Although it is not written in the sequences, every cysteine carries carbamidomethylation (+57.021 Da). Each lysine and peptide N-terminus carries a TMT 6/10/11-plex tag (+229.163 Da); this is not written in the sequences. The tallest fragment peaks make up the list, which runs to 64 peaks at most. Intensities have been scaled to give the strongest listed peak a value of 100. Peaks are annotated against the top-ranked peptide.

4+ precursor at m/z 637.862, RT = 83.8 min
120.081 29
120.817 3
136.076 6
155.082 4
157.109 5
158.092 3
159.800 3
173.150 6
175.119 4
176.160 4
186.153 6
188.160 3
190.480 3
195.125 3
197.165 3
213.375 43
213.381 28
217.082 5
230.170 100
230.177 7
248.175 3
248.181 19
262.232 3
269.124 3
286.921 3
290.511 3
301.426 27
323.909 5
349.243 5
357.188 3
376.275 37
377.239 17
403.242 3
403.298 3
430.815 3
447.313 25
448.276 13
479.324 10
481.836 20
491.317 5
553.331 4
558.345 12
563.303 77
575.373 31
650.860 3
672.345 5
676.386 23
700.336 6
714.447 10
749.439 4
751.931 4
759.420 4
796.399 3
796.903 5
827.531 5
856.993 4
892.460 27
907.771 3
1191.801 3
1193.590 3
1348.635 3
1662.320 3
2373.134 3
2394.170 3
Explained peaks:
376.275 → y1 +K
447.313 → y2 +A
575.373 → y3 +Q
479.324 → y6++ +LLR
377.239 → b1 +F
448.276 → b2 +A
563.303 → b3 +D
676.386 → b4 +L
892.460 → b6 +TD
796.399 → b13++
558.345 → y3-NH3
827.531 → y5-NH3
749.439 → y11-NH3++
759.420 → b5-H2O
349.243 → a1
217.082 → int. TD
120.081 → imm F
230.170 → cleaved tag
796.903 → b13++ isotope
Assignment: FADLTDAASRNAELLRQAK (confidence 99%)
Modifications: only the fixed ones
Elemental formula: C105[13C]8H188N30[15N]2O34
Monoisotopic mass: 2547.4175 Da
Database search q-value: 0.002
Taxon: Mus musculus
Neutral mass: 2547.419 Da
Order taken from the database: T5-D6, A7-E13, L14-R16

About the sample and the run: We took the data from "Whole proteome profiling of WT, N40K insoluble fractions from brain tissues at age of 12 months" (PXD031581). Derived from Mus musculus. Conditions of this sample: run type: fraction series; material: hippocampus; time: 12 months of age; extract: RIPA-insoluble fraction (8 M urea, 2% SDS); tmt mix: wild type and N40K transgenic; fraction: 25. Proteins were digested with trypsin. Peptides were fragmented with HCD and the spectra were recorded on Q Exactive HF.